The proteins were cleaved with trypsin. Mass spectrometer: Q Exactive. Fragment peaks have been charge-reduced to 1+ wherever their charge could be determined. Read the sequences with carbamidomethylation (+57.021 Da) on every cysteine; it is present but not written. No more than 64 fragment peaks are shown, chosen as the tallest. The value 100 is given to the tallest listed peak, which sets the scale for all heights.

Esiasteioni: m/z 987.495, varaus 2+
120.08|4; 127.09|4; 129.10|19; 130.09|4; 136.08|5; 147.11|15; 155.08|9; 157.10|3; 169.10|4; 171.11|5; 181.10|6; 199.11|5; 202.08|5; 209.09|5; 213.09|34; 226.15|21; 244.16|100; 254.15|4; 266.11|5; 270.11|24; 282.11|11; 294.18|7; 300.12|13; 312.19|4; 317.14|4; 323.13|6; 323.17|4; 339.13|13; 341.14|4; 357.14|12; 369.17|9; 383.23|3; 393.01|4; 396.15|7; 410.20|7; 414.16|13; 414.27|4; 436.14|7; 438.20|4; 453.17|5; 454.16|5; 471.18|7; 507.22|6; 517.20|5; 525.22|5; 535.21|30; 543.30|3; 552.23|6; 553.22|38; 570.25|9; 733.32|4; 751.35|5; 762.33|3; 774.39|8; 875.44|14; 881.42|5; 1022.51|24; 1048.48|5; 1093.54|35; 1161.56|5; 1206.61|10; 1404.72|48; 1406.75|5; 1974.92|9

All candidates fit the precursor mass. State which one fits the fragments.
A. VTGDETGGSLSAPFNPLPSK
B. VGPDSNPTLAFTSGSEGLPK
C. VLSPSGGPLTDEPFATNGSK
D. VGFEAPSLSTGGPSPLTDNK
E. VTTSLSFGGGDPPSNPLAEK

It's B: VGPDSNPTLAFTSGSEGLPK. The number of matched b and y ions is 1 for A, 14 for B, 2 for C, 3 for D and 1 for E.

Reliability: 0.99
Assignments: 120.08: F immonium, 127.09: internal GP-CO, 129.10: a2, 130.09: y1-NH3, 147.11: y1, 155.08: internal GP, 157.10: b2, 171.11: internal GL, 181.10: internal PT-H2O, 199.11: internal PT, 202.08: internal SN, 213.09: internal PD, 226.15: a3, 244.16: y2, 254.15: b3, 270.11: internal GPD, 282.11: internal PDS-H2O, 294.18: internal PTL-H2O, 300.12: internal PDS, 312.19: internal PTL, 357.14: internal GPDS, 369.17: b4, 383.23: internal PTLA, 414.16: internal PDSN, 414.27: y4, 438.20: b5-H2O, 543.30: y5, 552.23: b6-H2O, 553.22: b6-NH3, 570.25: b6, 774.39: y8, 875.44: y9, 881.42: b9, 1022.51: y10, 1093.54: y11, 1206.61: y12, 1404.72: y14